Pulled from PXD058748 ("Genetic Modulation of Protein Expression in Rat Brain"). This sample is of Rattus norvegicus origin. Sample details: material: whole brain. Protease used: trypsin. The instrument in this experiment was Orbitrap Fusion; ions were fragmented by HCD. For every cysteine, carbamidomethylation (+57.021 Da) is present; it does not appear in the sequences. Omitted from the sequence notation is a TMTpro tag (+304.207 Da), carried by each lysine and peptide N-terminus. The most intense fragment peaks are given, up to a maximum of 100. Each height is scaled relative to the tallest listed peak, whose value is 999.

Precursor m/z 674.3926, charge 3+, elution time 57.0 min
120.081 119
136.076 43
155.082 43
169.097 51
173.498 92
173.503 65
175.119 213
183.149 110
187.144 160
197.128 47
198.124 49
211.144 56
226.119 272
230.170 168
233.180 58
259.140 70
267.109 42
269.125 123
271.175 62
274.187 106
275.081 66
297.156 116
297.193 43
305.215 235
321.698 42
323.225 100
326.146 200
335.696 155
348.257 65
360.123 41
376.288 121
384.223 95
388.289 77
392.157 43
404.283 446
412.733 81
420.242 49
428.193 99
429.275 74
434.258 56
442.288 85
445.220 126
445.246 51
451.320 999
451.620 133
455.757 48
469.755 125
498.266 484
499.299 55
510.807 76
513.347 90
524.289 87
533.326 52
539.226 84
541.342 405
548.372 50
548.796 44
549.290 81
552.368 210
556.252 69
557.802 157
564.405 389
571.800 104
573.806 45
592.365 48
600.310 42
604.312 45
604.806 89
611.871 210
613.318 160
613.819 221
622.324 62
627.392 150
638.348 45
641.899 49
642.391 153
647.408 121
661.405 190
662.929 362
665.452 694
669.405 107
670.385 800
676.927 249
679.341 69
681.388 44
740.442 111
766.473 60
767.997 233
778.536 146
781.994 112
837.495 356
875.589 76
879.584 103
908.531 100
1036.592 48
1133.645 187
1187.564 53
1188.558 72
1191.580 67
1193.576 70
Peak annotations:
  451.320 y1 +K
  564.405 y2 +I
  665.452 y3 +T
  778.536 y4 +I
  879.584 y5 +T
  404.283 b1 +V
  541.342 b2 +H
  271.175 b2++
  670.385 b3 +E
  335.696 b3++
  384.223 b4++ +P
  412.733 b5++ +G
  469.755 b6++ +N
  498.266 b7++ +G
  571.800 b8++ +F
  622.324 b9++ +T
  613.318 b9-H2O++
  376.288 a1
  513.347 a2
  642.391 a3
  155.082 int(PG)
  267.109 int(HE)
  269.125 int(PGN)
  326.146 int(PGNG)
  429.275 int(TITI)
  120.081 immonium F
  305.215 cleaved tag
  613.819 b9-H2O++ 13C
Match: VHEPGNGFTITIK
How sure: confident, 99%
Calculated mass: 2020.1603 Da
Mass error: -2.1 ppm
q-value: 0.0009
Taxon: Rattus norvegicus
Measured neutral mass: 2020.156 Da